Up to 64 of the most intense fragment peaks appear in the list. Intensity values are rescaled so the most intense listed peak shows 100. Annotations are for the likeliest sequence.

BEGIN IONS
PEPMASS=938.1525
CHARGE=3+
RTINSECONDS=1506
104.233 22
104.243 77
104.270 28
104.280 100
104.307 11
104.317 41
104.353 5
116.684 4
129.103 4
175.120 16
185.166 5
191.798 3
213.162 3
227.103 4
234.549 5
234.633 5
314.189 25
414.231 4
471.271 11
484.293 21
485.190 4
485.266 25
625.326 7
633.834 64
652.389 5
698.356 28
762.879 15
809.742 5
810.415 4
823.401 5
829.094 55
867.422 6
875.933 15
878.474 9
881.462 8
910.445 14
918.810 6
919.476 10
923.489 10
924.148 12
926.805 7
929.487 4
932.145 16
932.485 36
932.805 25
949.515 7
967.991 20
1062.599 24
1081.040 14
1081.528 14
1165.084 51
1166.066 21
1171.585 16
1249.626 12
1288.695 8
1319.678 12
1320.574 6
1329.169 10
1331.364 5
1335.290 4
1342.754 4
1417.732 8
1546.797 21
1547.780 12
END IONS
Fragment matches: y1 +R = 175.120; y5 = 471.271; y6^2 +R = 314.189; y8^2 +AE = 414.231; y10^2 +AA = 485.266; y13^2 +PAE = 633.834; y14^2 +E = 698.356; y15^2 +E = 762.879; y17^2 +PE = 875.933; y19^2 +AL = 967.991; y21^2 +PE = 1081.040; y23^2 +PA = 1165.084; y24^3 +R = 829.094; b2 +LV = 213.162; b4 +DR = 484.293; b6 +PA = 652.389; b8 +PE = 878.474; b9 +A = 949.515; b10 +L = 1062.599; b12 +PE = 1288.695; b13 +E = 1417.732; b14 +E = 1546.797; b22^2 = 1171.585; b26^2 = 1319.678; y8-NH3 = 810.415; y9-NH3 = 881.462; y11-NH3 = 1081.528; y13-NH3 = 1249.626; y13-NH3^2 = 625.326; y17-NH3^2 = 867.422; a2 = 185.166; p-H2O^3 = 932.145; p-NH3^3 = 932.485; internal-PE = 227.103; internal-PEEE = 485.190
First choice: LVDRPAPEALPEEEPAEAAAERPAGAR
Conf.: 0.99
Could also be: none
Modified residues: none; Chemical formula: C120H194N36O42; Matched intensity: 56%; Cleavages seen: 15 of 26; From protein: NADH-quinone oxidoreductase subunit I (SAMN02745219_02984, A0A1M6KW33); Position in protein: 121-147

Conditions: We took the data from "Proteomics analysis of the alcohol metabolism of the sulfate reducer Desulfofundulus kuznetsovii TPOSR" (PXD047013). Taxon: Desulfofundulus sp. TPOSR. Recorded for this sample: strain: TPOSR (DSM 110707); genome: GCF_011393055.1; material: cells; treatment: methanol (20 mM) as electron donor; time: mid-exponential phase. Digestion was done with trypsin. Mass spectrometer Orbitrap Exploris 480, fragmentation HCD.